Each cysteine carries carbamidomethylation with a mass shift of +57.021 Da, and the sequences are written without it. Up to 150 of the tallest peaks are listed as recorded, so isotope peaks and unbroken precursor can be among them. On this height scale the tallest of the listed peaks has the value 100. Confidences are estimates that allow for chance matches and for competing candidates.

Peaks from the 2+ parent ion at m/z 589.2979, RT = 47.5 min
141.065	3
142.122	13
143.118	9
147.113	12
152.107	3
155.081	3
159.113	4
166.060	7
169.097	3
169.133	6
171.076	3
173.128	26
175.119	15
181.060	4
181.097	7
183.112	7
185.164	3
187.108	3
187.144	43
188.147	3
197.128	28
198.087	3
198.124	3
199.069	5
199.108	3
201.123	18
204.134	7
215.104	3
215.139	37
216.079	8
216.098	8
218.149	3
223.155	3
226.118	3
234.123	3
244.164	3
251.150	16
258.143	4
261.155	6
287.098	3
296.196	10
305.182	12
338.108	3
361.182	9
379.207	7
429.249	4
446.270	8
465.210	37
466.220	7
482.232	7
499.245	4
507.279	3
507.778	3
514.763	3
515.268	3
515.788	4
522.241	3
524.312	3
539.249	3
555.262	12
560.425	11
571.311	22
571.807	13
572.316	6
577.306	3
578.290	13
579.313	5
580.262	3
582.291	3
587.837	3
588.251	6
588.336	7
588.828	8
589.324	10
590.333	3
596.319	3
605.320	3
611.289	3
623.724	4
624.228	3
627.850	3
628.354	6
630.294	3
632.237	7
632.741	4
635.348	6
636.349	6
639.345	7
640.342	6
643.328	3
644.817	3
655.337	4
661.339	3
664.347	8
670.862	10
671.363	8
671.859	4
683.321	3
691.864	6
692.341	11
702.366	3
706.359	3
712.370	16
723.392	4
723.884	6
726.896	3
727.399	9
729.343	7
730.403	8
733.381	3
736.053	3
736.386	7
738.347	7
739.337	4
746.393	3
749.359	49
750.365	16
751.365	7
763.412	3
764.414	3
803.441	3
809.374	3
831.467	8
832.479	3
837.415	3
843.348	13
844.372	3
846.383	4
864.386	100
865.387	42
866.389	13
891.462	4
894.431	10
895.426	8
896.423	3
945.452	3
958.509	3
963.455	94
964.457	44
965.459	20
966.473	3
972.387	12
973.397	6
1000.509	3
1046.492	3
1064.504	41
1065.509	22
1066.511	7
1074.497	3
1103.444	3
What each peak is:
147.11,y1 +K
204.13,y2 +G
305.18,y3 +T
465.21,y4 +C
578.29,y5 +I
692.34,y6 +N
749.36,y7 +G
864.39,y8 +D
963.46,y9 +V
482.23,y9(2+)
1064.50,y10 +T
215.14,b2 +IT
187.11,y2-NH3
846.38,y8-H2O
945.45,y9-H2O
1046.49,y10-H2O
197.13,b2-H2O
296.20,b3-H2O
582.29,b6-H2O
187.14,a2
173.13,int. TV-CO
183.11,int. TV-H2O
201.12,int. TV
215.10,int. VD
287.10,int. DGN
188.15,a2 M+1
750.37,y7 M+1
751.37,y7 M+2
865.39,y8 M+1
866.39,y8 M+2
964.46,y9 M+1
965.46,y9 M+2
1065.51,y10 M+1
1066.51,y10 M+2
Proposed peptide: ITVDGNICTGK
Confidence in the match: 0.99
Modified residues: only the fixed ones | Chemical formula: C48H84N14O18S | Calculated monoisotopic mass: 1176.5809 Da | Error: +0.3 ppm | Protein match: NADH dehydrogenase [ubiquinone] 1 alpha subcomplex subunit 10, mitochondrial (NDUFA10, O95299) | Position in protein: 60-70 | Taxon: Homo sapiens

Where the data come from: The sample was taken from Homo sapiens. Experimental condition: strain: NB4; material: cells; medium: RPMI-1640; method: label-free nanoLC-MS/MS, Q Exactive, Top10 HCD. Ion dissociation was performed by HCD.